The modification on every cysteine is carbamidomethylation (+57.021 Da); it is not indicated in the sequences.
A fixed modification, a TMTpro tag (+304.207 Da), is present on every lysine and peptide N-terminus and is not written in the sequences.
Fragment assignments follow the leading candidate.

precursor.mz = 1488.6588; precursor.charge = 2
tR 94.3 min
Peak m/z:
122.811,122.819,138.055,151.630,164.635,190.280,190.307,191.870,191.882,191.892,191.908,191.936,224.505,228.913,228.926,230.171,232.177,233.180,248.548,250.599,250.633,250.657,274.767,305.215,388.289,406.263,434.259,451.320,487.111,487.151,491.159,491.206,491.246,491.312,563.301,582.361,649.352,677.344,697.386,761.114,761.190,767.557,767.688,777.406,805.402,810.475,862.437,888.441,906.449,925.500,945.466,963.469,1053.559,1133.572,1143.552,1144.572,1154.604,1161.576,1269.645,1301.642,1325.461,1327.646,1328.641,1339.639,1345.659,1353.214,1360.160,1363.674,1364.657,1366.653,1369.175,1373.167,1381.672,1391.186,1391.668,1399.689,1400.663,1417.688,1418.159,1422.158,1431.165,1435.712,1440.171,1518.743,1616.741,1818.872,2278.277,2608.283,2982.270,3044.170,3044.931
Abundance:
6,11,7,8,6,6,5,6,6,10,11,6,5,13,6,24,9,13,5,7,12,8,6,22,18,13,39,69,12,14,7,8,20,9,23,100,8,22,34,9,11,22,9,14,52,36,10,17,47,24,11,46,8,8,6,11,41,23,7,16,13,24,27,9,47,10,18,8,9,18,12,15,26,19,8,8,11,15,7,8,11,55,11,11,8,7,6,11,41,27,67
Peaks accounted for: 451.320 -> y1; 582.361 -> y2; 697.386 -> y3; 810.475 -> y4; 925.500 -> y5; 1053.559 -> y6; 1154.604 -> y7; 1269.645 -> y8; 434.259 -> b1; 563.301 -> b2; 677.344 -> b3; 805.402 -> b4; 906.449 -> b5; 963.469 -> b6; 1161.576 -> b8; 1435.712 -> y10-H3PO4; 888.441 -> b5-H2O; 945.466 -> b6-H2O; 1143.552 -> b8-H2O; 1345.659 -> b10-H3PO4; 406.263 -> a1; 649.352 -> a3; 777.406 -> a4; 1133.572 -> a8; 305.215 -> tag ion
Peptide: EENQTGPTTT(+79.97)PS(+79.97)DTQDLDMK (0.90) / EENQTGPTT(+79.97)TPS(+79.97)DTQDLDMK (0.05)
Mods: phosphorylation on T10 and phosphorylation on S12 | Molecular formula: C104[13C]14H194N26[15N]4O52P2S | Organism: Mus musculus | Precursor neutral mass: 2975.303 Da

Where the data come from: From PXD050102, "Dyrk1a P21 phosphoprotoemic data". This sample is of Mus musculus origin. Recorded for this sample: material: whole brain; time: postnatal day 21; extract: phosphopeptide immunoaffinity enrichment. Digestion was done with trypsin. Instrument: Orbitrap Fusion, HCD.